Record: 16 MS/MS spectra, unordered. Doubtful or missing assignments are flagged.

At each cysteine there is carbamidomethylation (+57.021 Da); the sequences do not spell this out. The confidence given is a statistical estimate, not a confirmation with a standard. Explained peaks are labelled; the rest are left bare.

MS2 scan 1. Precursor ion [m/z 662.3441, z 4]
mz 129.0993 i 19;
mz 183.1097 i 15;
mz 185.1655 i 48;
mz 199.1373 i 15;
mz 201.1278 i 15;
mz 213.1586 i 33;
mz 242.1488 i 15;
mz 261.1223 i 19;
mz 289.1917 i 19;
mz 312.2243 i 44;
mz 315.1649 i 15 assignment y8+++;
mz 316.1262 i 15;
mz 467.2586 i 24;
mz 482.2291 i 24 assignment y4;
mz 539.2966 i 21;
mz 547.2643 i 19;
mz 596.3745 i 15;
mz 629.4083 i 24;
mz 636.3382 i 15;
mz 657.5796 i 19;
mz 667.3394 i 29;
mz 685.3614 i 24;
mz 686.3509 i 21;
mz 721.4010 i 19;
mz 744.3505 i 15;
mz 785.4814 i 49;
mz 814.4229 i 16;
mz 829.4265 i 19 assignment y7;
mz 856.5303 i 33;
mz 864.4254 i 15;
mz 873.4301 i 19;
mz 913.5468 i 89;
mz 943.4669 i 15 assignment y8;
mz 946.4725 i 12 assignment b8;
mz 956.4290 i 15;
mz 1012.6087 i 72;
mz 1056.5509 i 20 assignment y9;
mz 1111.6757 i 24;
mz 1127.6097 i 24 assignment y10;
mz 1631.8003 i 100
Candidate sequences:
1. INKLM[Oxidation]NESLM[Oxidation]LVTALNPHIGYDK, toss-up, 60%
Measured neutral mass: 2645.347 Da

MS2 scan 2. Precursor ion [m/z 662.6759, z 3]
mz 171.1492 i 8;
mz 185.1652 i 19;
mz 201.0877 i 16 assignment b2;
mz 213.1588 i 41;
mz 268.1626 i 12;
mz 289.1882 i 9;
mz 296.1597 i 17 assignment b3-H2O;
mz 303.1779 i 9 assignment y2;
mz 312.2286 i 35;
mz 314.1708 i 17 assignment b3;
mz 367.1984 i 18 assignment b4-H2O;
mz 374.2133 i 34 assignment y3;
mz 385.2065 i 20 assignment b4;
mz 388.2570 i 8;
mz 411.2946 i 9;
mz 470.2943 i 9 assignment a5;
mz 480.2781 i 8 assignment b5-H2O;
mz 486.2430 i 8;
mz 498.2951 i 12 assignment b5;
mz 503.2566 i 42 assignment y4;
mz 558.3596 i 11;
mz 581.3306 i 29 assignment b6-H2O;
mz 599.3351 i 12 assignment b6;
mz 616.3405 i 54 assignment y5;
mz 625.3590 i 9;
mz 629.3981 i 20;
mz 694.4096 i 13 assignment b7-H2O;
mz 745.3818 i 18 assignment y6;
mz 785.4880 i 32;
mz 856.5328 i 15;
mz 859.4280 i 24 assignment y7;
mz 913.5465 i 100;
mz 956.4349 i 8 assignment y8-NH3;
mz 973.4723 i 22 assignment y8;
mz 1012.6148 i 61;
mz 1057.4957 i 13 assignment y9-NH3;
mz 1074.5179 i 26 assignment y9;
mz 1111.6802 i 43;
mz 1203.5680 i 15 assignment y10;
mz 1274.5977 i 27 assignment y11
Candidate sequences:
1. EAIALTIAETNNELEAQR, near certain, 99%
Bonds covered: 15 of 17
From protein: Tektin (TEKT2, F1SV60)
Measured neutral mass: 1985.006 Da

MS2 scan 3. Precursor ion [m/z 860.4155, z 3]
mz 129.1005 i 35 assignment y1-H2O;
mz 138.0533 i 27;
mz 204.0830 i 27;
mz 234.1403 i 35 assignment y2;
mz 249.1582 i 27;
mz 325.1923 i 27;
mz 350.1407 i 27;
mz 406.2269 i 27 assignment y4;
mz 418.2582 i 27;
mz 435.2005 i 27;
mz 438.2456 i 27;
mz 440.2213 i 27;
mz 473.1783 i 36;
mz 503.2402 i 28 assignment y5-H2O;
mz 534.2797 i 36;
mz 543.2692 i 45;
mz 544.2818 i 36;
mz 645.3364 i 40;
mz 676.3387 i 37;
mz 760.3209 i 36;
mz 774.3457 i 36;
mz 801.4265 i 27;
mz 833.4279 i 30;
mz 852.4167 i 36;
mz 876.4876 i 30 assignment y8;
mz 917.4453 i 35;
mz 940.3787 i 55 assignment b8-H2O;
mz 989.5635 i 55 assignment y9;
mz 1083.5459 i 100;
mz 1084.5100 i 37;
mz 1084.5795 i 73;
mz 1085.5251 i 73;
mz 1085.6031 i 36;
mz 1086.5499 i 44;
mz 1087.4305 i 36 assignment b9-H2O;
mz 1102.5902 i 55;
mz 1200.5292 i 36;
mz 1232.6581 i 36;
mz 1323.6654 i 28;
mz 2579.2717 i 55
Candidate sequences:
1. EGNDLYHEM[Oxidation]IESGVINLKDATSK, toss-up, 60%
Measured neutral mass: 2578.225 Da

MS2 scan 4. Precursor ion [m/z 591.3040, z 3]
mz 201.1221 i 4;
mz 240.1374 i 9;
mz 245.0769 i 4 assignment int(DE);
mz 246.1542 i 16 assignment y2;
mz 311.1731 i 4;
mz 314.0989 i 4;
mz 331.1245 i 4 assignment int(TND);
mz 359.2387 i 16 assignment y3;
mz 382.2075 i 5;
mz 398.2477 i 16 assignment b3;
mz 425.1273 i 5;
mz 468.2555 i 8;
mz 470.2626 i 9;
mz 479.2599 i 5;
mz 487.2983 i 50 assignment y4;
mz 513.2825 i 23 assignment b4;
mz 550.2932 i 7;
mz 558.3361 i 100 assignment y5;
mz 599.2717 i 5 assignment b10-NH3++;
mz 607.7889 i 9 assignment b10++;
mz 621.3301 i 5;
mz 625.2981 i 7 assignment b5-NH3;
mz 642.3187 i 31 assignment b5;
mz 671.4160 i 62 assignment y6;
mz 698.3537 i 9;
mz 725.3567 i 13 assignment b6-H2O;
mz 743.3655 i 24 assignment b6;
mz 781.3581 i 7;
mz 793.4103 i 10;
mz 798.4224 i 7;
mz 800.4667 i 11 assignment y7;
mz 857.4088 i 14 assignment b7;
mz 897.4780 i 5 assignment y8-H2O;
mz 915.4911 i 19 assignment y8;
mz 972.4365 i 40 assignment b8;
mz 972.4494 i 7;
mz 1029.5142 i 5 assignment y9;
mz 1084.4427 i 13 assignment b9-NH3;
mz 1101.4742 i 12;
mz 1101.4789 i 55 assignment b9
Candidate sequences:
1. RQLDETNDELAQIAR, near certain, 99%
Bonds covered: 11 of 14
From protein: Testis specific 10 (TSGA10, A0A8D1HWX1)
Measured neutral mass: 1770.890 Da

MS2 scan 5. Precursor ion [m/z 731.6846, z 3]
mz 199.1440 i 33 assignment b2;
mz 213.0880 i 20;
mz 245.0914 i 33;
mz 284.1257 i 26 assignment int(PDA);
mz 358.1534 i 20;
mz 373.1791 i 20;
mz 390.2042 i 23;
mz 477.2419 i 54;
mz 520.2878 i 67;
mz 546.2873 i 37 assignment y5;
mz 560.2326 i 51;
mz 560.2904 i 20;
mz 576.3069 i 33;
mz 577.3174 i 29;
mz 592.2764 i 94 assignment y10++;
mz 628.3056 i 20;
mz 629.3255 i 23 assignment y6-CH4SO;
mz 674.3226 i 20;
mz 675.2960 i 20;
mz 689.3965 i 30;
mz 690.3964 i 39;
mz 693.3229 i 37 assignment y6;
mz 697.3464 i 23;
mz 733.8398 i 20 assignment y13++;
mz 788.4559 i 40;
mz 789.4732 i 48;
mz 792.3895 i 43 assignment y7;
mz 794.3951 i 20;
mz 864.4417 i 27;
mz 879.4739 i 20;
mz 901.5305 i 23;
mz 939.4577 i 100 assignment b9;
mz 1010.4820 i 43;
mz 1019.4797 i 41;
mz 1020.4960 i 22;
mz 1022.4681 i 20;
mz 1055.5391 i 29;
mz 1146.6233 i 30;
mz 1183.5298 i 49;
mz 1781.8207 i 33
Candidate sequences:
1. VVICAPSPDAPM[Oxidation]FVM[Oxidation]GVNEK, very likely, 90%
Bonds covered: 7 of 19
Measured neutral mass: 2192.032 Da

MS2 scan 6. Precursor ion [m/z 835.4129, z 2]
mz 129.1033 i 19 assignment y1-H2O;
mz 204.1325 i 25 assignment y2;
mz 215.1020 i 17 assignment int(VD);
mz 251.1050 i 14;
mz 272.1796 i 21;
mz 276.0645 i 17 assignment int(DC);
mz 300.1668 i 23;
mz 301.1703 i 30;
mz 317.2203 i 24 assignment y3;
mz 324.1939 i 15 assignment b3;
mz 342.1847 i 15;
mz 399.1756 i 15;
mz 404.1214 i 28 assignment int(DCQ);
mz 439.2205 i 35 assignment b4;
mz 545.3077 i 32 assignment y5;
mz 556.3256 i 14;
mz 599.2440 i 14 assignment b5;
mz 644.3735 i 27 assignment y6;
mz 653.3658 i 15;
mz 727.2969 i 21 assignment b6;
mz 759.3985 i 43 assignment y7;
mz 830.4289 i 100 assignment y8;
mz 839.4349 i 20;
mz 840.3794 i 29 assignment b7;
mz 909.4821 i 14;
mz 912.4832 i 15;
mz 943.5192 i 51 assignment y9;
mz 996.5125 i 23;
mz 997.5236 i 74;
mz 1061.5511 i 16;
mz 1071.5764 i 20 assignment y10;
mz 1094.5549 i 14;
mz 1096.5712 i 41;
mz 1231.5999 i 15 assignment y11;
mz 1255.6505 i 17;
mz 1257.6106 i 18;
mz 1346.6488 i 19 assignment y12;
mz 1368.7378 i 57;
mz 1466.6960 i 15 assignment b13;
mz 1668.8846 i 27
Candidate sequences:
1. [Gln->pyro-Glu]-QIVDCQLADVNNIGK, near certain, 99%
Bonds covered: 10 of 14
Measured neutral mass: 1668.811 Da

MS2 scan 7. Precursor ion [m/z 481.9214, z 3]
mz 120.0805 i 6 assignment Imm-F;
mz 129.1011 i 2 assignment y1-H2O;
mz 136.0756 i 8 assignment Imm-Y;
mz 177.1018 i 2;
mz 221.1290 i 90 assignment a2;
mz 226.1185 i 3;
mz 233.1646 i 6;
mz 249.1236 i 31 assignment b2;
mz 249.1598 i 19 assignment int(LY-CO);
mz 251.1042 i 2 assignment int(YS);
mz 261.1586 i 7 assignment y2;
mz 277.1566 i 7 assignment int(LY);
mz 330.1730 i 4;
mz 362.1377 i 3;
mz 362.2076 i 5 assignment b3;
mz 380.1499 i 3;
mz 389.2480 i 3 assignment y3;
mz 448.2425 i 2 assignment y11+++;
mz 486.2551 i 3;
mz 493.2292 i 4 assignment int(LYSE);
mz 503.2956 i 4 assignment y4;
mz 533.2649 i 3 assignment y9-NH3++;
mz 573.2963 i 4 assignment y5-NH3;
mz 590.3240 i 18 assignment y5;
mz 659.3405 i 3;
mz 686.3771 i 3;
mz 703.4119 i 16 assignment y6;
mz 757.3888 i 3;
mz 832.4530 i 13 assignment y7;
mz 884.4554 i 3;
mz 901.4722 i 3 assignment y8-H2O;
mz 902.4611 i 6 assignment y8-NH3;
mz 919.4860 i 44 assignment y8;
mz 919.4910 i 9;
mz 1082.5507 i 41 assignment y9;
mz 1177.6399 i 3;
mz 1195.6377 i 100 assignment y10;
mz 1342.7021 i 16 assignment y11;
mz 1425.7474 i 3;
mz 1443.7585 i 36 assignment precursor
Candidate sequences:
1. TFLYSELSNKNK, near certain, 99%
Bonds covered: 10 of 11
From protein: A-kinase anchoring protein 4 (AKAP4, A0A286ZWH7)
Measured neutral mass: 1442.742 Da

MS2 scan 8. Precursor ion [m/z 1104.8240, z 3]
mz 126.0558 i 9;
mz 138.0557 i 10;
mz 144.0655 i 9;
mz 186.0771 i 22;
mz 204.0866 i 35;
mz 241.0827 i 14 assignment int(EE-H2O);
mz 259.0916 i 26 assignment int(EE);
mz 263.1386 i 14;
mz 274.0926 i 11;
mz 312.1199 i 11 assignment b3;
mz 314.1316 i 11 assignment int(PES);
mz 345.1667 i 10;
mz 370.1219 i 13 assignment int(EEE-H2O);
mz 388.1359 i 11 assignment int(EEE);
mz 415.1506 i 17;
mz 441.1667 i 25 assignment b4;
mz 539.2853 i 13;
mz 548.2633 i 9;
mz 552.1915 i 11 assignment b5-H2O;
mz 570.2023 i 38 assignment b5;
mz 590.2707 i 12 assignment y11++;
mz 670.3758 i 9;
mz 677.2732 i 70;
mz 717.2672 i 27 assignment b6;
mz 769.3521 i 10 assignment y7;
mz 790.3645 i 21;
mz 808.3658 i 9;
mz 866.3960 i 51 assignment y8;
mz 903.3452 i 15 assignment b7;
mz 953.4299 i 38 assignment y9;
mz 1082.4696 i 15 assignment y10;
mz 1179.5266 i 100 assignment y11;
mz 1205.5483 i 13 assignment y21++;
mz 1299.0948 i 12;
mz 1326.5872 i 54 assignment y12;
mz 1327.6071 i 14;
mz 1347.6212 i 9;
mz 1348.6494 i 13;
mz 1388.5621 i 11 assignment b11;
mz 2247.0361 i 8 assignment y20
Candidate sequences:
1. [Gln->pyro-Glu]-QAEEEFWYGQHPQPYIFPESPGGTSYER, very likely, 90%
Bonds covered: 13 of 27
Measured neutral mass: 3311.450 Da

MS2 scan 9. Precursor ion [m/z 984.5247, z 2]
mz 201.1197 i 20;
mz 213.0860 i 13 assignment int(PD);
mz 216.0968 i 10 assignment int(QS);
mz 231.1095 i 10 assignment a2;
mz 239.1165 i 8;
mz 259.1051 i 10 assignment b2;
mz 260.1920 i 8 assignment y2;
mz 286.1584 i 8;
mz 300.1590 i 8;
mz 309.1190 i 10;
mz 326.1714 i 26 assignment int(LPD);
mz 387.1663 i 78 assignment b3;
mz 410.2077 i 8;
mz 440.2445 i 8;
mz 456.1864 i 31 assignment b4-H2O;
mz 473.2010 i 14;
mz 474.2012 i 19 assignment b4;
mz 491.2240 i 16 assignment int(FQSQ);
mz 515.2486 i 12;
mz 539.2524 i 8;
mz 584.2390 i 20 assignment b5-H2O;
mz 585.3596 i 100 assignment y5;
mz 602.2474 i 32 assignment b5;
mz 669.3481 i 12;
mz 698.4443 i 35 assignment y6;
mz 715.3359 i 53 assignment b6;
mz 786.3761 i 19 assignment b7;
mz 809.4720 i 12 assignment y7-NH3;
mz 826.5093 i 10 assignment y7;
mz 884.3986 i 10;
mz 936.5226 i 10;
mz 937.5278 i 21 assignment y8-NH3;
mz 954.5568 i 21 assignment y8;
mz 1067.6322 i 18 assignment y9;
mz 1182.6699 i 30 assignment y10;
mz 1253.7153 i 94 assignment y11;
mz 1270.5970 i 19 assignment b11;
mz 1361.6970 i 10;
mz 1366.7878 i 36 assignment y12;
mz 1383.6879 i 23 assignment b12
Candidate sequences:
1. [Gln->pyro-Glu]-QFQSQLADLQQLPDILK, near certain, 99%
Bonds covered: 12 of 16
Measured neutral mass: 1967.035 Da

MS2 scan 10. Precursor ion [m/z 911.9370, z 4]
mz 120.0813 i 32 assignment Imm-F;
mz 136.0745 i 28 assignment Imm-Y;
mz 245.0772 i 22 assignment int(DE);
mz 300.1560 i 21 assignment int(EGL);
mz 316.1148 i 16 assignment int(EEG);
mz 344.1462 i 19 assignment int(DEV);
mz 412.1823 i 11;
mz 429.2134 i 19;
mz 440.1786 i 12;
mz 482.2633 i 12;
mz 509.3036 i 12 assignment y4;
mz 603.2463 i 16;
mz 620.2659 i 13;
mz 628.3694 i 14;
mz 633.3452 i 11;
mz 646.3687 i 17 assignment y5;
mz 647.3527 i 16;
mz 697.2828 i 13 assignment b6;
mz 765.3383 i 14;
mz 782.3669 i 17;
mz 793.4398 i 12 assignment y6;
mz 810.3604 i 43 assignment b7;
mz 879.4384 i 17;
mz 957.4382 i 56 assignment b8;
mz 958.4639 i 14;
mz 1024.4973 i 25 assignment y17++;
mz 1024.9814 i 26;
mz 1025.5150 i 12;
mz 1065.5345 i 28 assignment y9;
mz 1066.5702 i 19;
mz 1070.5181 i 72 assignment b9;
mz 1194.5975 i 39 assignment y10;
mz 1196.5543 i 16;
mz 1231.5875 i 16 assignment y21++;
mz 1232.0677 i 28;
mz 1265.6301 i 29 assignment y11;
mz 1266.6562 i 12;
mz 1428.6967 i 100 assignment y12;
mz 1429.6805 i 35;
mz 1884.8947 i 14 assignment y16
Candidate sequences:
1. FAYEEGLFLLADEVYQDNVYAEGSQFHSFKK, very likely, 90%
Bonds covered: 14 of 30
From protein: Alanine aminotransferase 1 (PPP1R16A, A0A287BMB4)
Measured neutral mass: 3643.719 Da

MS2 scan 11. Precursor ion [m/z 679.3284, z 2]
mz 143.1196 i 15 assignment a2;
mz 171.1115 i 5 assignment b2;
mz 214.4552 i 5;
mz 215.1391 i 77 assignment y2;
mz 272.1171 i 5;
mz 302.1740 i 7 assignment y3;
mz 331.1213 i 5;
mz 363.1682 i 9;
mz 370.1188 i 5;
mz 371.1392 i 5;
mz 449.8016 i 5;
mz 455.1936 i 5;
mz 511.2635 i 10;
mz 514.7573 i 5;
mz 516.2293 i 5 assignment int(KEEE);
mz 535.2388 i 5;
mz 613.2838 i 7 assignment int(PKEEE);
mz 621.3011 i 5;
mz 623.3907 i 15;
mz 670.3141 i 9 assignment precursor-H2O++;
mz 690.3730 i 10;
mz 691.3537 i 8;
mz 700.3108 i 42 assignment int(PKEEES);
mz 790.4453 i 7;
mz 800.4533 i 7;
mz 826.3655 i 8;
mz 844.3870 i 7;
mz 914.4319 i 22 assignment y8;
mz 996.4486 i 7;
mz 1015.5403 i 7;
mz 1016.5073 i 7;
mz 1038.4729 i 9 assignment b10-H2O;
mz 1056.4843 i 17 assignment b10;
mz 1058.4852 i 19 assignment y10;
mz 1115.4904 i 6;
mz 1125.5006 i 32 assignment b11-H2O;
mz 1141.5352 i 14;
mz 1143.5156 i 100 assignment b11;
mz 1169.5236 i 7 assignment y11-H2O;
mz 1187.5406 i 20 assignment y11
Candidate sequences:
1. GIEGSPKEEESPV, very likely, 90%
Bonds covered: 5 of 12
Measured neutral mass: 1356.642 Da

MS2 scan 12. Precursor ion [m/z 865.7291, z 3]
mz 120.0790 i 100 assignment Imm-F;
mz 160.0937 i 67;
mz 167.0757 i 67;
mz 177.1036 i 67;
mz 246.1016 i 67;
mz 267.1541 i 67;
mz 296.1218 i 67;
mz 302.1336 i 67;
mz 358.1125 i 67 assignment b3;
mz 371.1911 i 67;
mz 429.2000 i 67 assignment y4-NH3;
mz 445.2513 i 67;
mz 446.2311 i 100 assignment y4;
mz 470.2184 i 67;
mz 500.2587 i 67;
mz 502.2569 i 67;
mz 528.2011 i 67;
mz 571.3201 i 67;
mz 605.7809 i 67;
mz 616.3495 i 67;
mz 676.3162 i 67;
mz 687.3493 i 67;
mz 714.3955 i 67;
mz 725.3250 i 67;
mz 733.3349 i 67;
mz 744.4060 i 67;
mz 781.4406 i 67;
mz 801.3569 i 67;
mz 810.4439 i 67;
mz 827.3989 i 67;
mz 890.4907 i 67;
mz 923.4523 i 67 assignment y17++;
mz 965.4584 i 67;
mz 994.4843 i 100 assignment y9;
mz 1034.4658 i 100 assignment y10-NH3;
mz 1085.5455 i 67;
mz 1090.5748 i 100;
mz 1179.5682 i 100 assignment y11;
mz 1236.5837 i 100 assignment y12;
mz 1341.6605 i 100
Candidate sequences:
1. [Gln->pyro-Glu]-QMDASSFTLTFFGQGYSQGLSPDK, very likely, 90%
Bonds covered: 6 of 23
From protein: Saccharopine dehydrogenase-like oxidoreductase (SCCPDH, A0A4X1T7E3)
Measured neutral mass: 2594.165 Da

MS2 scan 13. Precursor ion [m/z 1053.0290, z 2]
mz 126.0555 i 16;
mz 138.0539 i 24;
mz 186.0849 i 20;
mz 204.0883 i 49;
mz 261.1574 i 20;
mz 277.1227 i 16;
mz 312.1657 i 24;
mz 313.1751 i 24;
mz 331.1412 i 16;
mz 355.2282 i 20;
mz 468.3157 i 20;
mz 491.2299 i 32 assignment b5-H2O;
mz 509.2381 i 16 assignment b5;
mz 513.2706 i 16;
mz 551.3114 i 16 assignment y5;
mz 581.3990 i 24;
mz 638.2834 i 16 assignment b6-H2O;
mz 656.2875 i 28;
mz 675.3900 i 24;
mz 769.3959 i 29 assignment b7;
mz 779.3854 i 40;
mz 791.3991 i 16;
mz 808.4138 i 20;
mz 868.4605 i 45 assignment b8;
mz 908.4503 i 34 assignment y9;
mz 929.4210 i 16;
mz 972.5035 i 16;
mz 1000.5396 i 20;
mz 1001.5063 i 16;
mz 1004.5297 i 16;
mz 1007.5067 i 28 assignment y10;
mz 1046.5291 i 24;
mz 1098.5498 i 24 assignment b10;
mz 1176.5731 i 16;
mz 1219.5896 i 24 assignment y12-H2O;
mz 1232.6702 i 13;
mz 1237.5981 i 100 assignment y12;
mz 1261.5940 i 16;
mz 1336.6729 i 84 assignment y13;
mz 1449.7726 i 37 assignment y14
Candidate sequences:
1. [Gln->pyro-Glu]-QKGPDFLVTEVENGGFLGSK, very likely, 90%
Bonds covered: 7 of 19
From protein: Pyruvate kinase (PKM, A0A0B8S031)
Measured neutral mass: 2104.043 Da

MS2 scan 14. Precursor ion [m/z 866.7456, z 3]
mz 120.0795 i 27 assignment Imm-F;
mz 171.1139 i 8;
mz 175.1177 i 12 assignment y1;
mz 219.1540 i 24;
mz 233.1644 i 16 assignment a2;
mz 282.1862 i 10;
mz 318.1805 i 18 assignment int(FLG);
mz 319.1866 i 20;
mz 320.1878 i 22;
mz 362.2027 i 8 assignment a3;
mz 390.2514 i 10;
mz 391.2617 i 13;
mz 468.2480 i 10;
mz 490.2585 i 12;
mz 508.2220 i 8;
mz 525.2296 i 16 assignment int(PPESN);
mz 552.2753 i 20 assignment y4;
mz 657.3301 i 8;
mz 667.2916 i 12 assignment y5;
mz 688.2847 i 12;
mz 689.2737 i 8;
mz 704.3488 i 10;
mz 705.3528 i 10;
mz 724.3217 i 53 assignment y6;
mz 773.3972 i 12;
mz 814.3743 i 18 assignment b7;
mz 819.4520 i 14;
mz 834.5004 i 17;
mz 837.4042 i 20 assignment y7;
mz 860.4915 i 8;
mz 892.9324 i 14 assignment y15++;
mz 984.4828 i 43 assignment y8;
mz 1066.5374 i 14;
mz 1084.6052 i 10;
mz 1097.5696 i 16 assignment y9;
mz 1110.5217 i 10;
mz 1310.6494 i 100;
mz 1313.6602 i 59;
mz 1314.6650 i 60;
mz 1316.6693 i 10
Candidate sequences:
1. LFEYGGFPPESNYLFLGDYVDR, very likely, 90%
Bonds covered: 8 of 21
Measured neutral mass: 2597.215 Da

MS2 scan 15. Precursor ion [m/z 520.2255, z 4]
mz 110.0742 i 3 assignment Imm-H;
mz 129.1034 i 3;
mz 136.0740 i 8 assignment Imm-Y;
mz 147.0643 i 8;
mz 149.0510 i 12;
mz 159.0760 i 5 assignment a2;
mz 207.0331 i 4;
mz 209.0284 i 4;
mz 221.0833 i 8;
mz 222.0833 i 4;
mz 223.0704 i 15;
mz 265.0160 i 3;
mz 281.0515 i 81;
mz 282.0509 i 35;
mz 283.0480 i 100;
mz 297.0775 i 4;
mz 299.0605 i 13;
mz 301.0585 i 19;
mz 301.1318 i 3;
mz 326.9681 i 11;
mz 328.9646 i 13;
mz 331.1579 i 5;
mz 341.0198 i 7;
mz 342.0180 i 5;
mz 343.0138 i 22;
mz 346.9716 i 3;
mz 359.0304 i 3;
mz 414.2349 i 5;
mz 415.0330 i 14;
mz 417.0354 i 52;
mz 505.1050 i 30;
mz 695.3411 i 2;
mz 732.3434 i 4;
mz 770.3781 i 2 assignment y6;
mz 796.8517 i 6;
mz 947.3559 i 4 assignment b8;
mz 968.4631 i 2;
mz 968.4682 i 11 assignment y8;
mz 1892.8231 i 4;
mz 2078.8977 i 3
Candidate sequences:
1. DAYHPM[Oxidation]SEYPTYHTHGR, long shot, 35%
Measured neutral mass: 2076.873 Da

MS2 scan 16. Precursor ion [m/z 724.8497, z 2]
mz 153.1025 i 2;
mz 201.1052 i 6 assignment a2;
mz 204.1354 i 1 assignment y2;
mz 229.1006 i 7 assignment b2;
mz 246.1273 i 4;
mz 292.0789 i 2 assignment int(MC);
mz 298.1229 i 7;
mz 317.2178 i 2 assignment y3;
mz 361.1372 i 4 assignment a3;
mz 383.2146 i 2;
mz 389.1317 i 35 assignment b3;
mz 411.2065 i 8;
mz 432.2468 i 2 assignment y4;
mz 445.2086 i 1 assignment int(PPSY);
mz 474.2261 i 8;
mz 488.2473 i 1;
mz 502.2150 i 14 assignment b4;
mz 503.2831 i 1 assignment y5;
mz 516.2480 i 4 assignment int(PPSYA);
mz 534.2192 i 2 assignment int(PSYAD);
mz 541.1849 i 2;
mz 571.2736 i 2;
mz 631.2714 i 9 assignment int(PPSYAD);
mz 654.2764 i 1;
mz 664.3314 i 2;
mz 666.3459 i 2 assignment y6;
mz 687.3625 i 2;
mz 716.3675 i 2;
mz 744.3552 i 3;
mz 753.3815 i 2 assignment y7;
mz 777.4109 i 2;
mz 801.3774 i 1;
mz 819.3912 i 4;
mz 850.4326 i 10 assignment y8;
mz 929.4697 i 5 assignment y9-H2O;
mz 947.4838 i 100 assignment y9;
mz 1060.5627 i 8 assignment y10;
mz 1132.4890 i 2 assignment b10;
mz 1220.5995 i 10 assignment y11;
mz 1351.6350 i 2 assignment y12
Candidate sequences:
1. PMCIPPSYADLGK, very likely, 90%
Bonds covered: 11 of 12
Measured neutral mass: 1447.685 Da

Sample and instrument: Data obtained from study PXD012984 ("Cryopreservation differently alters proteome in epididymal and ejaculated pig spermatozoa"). This sample is of Sus scrofa domesticus origin. The sample: material: spermatozoa. Enzyme used for proteolysis: trypsin. Run on TripleTOF 5600.